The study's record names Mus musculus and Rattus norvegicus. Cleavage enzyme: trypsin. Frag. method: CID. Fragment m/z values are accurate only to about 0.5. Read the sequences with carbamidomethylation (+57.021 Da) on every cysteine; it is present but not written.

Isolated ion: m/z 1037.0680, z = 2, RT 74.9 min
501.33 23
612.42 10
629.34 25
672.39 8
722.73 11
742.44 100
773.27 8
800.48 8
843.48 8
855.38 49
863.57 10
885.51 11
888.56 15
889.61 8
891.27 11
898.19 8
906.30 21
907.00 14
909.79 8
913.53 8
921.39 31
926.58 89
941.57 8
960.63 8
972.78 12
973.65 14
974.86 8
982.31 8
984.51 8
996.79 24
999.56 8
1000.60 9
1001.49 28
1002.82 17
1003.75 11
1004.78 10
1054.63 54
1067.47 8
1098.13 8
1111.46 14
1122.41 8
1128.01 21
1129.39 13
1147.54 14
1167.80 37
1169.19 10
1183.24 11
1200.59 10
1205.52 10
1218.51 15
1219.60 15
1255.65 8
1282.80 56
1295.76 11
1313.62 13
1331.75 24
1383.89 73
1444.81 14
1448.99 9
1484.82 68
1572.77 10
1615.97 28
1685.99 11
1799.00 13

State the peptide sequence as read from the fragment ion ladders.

The 2+ precursor ion, m/z 1037.0680, has neutral mass 2072.121 Da.

The y series goes from the C-terminus, and its starting value is water plus a proton (19.018):
y? 501.33: +482.31 = a gap that this step does not resolve
y? 629.34: +128.01 = K/Q
y? 742.44: +113.10 = L/I
y? 855.38: +112.94 = L/I
y? 926.58: +71.20 = A
y? 1054.63: +128.05 = K/Q
y? 1167.80: +113.17 = L/I
y? 1282.80: +115.00 = D
y? 1383.89: +101.09 = T
y? 1484.82: +100.93 = T
y? 1615.97: +131.15 = M
Remaining mass between the last y ion and MH+: 457.16 = a gap that this step does not resolve

Start at 1.007 (a proton) and follow the b series from the N-terminus:
b? 906.30: +905.29 = a gap that this step does not resolve
b? 1147.54: +241.24 = a gap, perhaps K/Q + L/I
b? 1218.51: +70.97 = A
b? 1331.75: +113.24 = L/I
b? 1444.81: +113.06 = L/I
b? 1572.77: +127.96 = K/Q
b? 1685.99: +113.22 = L/I
b? 1799.00: +113.01 = L/I
End of the b ladder to MH+ - H2O: 256.12 = a mass that would fit K/Q + K/Q

These steps get as far as [457.16 Da]MTTDL(K/Q)ALL(K/Q)LL[256.12 Da], leaving the gaps open. Each L may be isoleucine.

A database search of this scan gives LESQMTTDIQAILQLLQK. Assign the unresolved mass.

LESQ weighs 457.217, for the gap of 457.16.
QK weighs 256.154, for the gap of 256.12.
Its calculated mass is 2072.119 Da, and the precursor gives 2072.121.

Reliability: 0.99
Fragment matches:
| m/z | ion |
|---|---|
| 501.33 | y4 |
| 612.42 | y5-NH3 |
| 629.34 | y5 |
| 672.39 | b6-H2O |
| 742.44 | y6 |
| 773.27 | b7-H2O |
| 855.38 | y7 |
| 906.30 | b8 |
| 907.00 | y16-H2O++ |
| 926.58 | y8 |
| 1001.49 | b9-H2O |
| 1054.63 | y9 |
| 1147.54 | b10 |
| 1167.80 | y10 |
| 1200.59 | b11-H2O |
| 1218.51 | b11 |
| 1219.60 | b11 13C |
| 1282.80 | y11 |
| 1313.62 | b12-H2O |
| 1331.75 | b12 |
| 1383.89 | y12 |
| 1444.81 | b13 |
| 1484.82 | y13 |
| 1572.77 | b14 |
| 1615.97 | y14 |
| 1685.99 | b15 |
| 1799.00 | b16 |